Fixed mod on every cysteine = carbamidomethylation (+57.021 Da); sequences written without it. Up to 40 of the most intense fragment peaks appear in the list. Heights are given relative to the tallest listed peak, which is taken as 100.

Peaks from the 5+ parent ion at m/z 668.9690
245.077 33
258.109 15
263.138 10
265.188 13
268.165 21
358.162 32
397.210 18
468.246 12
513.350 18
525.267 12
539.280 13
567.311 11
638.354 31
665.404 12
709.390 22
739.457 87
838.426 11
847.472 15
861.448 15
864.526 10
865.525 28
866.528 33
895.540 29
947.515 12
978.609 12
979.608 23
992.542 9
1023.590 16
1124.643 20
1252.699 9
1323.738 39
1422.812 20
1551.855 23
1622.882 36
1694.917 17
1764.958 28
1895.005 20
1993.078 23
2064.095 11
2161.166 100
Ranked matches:
- AADPVALATSIAVPAVEAAAEVAQTQGVPEPLKR (confidence 99%)
Modified residues: none
Formula: C147H246N40O48
Theoretical neutral mass: 3339.8038 Da
From protein: Uncharacterized protein (SMACR_00159, A0A8S8ZG49)
Protein positions: 29-62
Species: Sordaria macrospora
Fragment annotation:
- y21, 2161.166
- y6, 739.457
- y12, 1323.738
- y15, 1622.882
- b7, 638.354
- y8, 895.540
- y17, 1764.958
- y19, 1993.078
- y14, 1551.855
- b8, 709.390
- PVA internal, 268.165
- y10, 1124.643
- y13, 1422.812
- y4, 513.350
- PAVE internal, 397.210
- y9, 1023.590
- y16++, 847.472
- b3, 258.109
- PAVEAA internal, 539.280
- y18++, 947.515
- b6, 525.267
- PAVEA internal, 468.246
- y20, 2064.095
- y11, 1252.699
- b11-H2O, 992.542

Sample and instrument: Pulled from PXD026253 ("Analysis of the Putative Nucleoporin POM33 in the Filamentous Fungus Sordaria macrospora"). Taxon: Sordaria macrospora. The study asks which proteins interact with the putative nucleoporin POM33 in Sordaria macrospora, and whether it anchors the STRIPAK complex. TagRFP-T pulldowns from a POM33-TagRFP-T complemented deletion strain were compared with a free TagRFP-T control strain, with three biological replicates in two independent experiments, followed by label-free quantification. Experimental condition: material: mycelium; medium: biomalt maize medium (BMM), liquid; time: 3 days growth; extract: anti-TagRFP-T pulldown, in-gel tryptic digest. Peptides were generated by digestion with trypsin. MS used: Q Exactive HF. Peaks come from MaxQuant's processed lists, in which most multiply charged fragments are given as 1+.